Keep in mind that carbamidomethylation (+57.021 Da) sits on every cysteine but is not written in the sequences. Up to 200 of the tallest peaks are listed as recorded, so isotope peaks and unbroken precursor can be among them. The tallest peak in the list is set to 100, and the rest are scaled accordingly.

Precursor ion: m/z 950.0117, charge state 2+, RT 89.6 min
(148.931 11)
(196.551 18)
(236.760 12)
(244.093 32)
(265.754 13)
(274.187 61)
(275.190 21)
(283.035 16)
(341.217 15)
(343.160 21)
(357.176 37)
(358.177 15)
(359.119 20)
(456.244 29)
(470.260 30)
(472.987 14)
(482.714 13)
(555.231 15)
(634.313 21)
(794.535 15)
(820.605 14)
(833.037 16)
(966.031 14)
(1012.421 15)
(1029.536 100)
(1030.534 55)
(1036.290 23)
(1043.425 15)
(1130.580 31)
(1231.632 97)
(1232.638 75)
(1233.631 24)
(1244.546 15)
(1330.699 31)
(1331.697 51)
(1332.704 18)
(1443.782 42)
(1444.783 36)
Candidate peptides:
1. VDGAILVTTPQAVSTGDVR | 90%
Modifications: none
Elemental formula: C81H139N23O29
Calculated monoisotopic mass: 1898.0109 Da
Mass error: -1.1 ppm
Matched intensity: 66%
Bonds covered: 8 of 18
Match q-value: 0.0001
Protein's organism: Sparus aurata
Measured neutral mass: 1898.009 Da
Matched peaks: 274.187 y2 | 634.313 y6 | 1029.536 y10 | 1130.580 y11 | 1231.632 y12 | 1330.699 y13 | 1443.782 y14 | 343.160 b4 | 456.244 b5 | 244.093 internal-DGA | 357.176 internal-DGAI | 275.190 y2 13C | 358.177 internal-DGAI 13C | 1030.534 y10 13C | 1232.638 y12 13C | 1233.631 y12 13C2 | 1444.783 y14 13C

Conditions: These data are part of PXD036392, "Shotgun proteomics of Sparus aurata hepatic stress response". Taxon: Sparus aurata. Conditions of this sample: material: liver; trial: overcrowding; time: 54 days. Digestion protease: trypsin. MS instrument: Q Exactive.